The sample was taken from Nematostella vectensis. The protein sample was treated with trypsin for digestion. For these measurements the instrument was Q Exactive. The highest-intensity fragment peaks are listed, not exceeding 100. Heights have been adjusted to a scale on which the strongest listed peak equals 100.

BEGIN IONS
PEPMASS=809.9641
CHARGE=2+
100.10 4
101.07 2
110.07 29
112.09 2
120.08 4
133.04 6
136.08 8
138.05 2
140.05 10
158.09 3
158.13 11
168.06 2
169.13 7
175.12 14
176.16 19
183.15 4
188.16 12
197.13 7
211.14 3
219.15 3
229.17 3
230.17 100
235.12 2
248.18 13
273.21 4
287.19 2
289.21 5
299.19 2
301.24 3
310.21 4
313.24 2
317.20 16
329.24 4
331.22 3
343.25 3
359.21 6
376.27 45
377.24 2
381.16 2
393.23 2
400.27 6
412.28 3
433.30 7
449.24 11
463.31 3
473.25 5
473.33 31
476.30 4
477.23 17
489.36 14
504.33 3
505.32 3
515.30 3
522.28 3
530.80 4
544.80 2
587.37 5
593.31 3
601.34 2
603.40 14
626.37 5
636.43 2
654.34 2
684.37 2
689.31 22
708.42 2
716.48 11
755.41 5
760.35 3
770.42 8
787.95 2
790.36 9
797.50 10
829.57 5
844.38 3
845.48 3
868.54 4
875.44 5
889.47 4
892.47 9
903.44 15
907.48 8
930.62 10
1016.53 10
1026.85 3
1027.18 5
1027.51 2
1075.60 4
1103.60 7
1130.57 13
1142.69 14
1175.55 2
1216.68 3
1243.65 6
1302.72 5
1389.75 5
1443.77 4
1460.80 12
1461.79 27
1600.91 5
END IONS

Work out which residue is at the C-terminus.
Lysine, K.

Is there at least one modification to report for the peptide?
Affirmative: a TMT 6/10/11-plex tag on the N-terminus, carbamidomethylation on C2 and a TMT 6/10/11-plex tag on K10.

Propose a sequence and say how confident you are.
1. [TMT6plex]-SC[Carbamidomethyl]PDTLLNIK[TMT6plex] [99%]

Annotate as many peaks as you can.
ion	m/z
imm. C(cam)	133.04
intact tag	230.17
a(1)	289.21
b(1)	317.20
y(1)	376.27
a(2)	449.24
b(2)	477.23
y(2)	489.36
y(3)	603.40
int. PDTLLN	654.34
b(4)	689.31
y(4)	716.48
b(5)	790.36
y(5)	829.57
a(6)	875.44
b(6)	903.44
y(6)	930.62
b(7)	1016.53
b(8)	1130.57
y(8)	1142.69
b(9)	1243.65
y(9)	1302.72

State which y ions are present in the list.
y1, y2, y3, y4, y5, y6, y8 and y9.

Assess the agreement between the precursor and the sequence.
With a calculated m/z of 809.9656, the error comes to -1.8 ppm.

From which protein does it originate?
APCDD1 domain-containing protein (NEMVEDRAFT_v1g121336, A7SK84), residues 121 to 130.